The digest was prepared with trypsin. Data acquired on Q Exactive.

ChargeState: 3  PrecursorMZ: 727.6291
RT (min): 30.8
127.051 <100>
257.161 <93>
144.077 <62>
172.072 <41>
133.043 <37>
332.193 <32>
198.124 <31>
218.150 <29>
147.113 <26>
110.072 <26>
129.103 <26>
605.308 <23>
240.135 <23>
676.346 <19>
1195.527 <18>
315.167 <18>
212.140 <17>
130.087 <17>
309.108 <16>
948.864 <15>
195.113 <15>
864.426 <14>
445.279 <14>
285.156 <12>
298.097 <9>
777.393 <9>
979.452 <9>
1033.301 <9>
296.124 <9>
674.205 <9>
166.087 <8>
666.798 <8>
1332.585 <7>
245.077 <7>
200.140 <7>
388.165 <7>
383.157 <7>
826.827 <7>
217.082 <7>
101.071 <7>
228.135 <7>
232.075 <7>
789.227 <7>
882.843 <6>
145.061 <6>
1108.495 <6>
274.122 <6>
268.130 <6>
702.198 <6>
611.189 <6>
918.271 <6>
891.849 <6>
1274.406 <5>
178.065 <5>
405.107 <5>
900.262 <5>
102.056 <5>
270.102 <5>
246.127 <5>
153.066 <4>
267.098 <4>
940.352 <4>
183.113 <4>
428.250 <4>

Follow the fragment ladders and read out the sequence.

Converting the precursor at m/z 727.6291 (3+) to neutral mass gives 2179.865 Da.

y ladder from the C-terminus, baseline water + proton = 19.018:
y1 147.113: +128.095 = K
y2 218.150: +71.037 = A
y3 332.193: +114.043 = N
y4 445.279: +113.086 = L/I
y5 605.308: +160.029 = C(+57.02)
y6 676.346: +71.038 = A
y7 777.393: +101.047 = T
y8 864.426: +87.033 = S
y9 979.452: +115.026 = D
y10 1108.495: +129.043 = E
y11 1195.527: +87.032 = S
y12 1332.585: +137.058 = H
Whole peptide (MH+) minus the last y ion: 848.29 = residues not identified by this step

Start at 1.007 (a proton) and follow the b series from the N-terminus:
b1 172.072: +171.065 = N with the terminal +57.02
b2 285.156: +113.084 = L/I

Joining the ladders at b 285.156 and y 1332.585: 564.14 = residues not identified by this step

Result: (cam)-NL[gap 564.14]HSEDSTAC(cam)LNAK, incomplete where a mass is shown. L = Leu or Ile.

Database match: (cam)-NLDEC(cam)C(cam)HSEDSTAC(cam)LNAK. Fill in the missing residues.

Gap 564.14 -> DEC(cam)C(cam) (564.131)
Total: 2179.857 Da calculated, 2179.865 Da from the precursor.

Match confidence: 85%
Fragment annotation: Imm-E at 102.056; Imm-H at 110.072; y1-H2O at 129.103; y1-NH3 at 130.087; Imm-C(cam) at 133.043; a1 at 144.077; y1 at 147.113; b1 at 172.072; y2-H2O at 200.140; int(SE) at 217.082; y2 at 218.150; int(LN) at 228.135; int(AC(cam)) at 232.075; int(DE) at 245.077; int(C(cam)L-CO) at 246.127; a2 at 257.161; b2-NH3 at 268.130; int(C(cam)H-CO) at 270.102; int(C(cam)L) at 274.122; b2 at 285.156; int(C(cam)H) at 298.097; y3-NH3 at 315.167; y3 at 332.193; b3-NH3 at 383.157; int(C(cam)LN) at 388.165; int(DEC(cam)) at 405.107; y4-NH3 at 428.250; y4 at 445.279; y5 at 605.308; y12^2+ at 666.798; y6 at 676.346; y7 at 777.393; y14^2+ at 826.827; y8 at 864.426; y15-NH3^2+ at 882.843; y16-NH3^2+ at 940.352; y16^2+ at 948.864; y9 at 979.452; y10 at 1108.495; y11 at 1195.527; y12 at 1332.585